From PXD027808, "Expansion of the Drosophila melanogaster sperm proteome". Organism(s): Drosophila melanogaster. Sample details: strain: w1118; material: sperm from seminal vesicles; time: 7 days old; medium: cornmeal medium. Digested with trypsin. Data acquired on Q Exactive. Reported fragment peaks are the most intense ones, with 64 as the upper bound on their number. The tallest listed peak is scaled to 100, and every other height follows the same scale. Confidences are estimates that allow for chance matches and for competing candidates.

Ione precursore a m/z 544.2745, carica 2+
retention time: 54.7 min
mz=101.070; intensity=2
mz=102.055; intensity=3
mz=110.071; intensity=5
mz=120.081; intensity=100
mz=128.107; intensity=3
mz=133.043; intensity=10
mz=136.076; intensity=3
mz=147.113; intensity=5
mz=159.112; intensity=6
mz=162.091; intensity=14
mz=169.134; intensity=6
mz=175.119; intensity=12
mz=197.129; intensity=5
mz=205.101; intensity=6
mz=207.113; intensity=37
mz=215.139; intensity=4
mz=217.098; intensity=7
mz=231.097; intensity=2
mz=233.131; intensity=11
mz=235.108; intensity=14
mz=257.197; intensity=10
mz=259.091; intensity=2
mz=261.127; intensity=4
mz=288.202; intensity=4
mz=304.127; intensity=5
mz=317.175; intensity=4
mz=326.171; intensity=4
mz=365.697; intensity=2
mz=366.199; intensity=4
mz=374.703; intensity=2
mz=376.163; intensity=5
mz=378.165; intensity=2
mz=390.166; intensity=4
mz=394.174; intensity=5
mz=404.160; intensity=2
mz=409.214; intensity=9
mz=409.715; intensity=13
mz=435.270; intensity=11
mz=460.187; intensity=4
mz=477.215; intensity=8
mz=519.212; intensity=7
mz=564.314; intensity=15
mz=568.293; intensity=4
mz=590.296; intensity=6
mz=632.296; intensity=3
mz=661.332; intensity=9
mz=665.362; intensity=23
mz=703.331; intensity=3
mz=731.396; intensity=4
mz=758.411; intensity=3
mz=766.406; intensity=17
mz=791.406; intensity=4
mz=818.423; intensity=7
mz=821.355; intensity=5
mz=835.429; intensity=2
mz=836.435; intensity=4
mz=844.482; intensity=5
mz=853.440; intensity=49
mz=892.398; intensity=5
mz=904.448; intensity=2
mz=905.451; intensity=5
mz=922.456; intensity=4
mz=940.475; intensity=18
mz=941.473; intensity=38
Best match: FSSTTEFLR (firm, 99%)
Mods: none
Chemical formula: C49H74N12O16
Calculated mass: 1086.5346 Da
Mass error: -0.1 ppm
Bond coverage: 8 of 8
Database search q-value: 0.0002
Order not shown by the fragments: none
Peak assignments: 102.055 = Imm-E, 120.081 = Imm-F, 175.119 = y(1), 207.113 = a(2), 217.098 = b(2)-H2O, 231.097 = TE internal, 235.108 = b(2), 288.202 = y(2), 304.127 = b(3)-H2O, 374.703 = y(6)-H2O++, 378.165 = TEF internal, 435.270 = y(3), 564.314 = y(4), 665.362 = y(5), 766.406 = y(6), 835.429 = y(7)-H2O, 853.440 = y(7), 922.456 = y(8)-H2O, 940.475 = y(8)